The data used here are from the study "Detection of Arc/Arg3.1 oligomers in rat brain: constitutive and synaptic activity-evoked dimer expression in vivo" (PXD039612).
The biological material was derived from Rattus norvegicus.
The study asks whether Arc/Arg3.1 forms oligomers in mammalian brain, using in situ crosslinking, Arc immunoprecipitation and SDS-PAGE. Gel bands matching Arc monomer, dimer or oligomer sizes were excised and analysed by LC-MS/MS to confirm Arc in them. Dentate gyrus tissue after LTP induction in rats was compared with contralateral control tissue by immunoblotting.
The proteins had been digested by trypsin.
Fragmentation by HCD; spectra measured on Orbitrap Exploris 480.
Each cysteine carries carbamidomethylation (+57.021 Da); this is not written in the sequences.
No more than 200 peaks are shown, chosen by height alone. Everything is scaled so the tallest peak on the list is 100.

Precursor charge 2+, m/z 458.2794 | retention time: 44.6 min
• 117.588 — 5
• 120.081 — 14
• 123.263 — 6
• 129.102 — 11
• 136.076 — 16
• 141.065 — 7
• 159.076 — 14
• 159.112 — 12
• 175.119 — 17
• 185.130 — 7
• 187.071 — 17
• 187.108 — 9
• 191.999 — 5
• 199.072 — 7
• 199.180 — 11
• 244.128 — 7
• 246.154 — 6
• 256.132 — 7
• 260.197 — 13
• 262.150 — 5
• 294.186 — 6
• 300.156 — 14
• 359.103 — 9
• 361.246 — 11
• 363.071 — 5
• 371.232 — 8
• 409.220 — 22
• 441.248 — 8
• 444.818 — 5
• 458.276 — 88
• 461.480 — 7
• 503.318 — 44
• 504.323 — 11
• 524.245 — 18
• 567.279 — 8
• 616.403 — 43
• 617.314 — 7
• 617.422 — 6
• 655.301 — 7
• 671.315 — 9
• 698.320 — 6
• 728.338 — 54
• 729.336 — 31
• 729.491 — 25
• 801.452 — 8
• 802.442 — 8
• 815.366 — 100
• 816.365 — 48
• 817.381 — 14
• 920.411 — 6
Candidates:
1. GELLAATLK (0.99)
Chemical formula: C41H74N10O13 | Calculated mass: 914.5437 Da | Error: +0.6 ppm | Intensity explained: 36% | Backbone bonds with an ion: 5 of 8 | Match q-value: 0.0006 | Protein match: Kaptin (Actin binding protein) (Predicted), isoform CRA_a (Kptn, B2RYG4) | Location: 38-46 | Measured neutral mass: 914.544 Da
What each peak is: y1-H2O at 129.102 | a2 at 159.076 | b2 at 187.071 | internal AAT at 244.128 | y2 at 260.197 | b3 at 300.156 | y3 at 361.246 | parent²⁺ at 458.276 | y5 at 503.318 | y5 13C at 504.323 | y6 at 616.403 | y7 at 729.491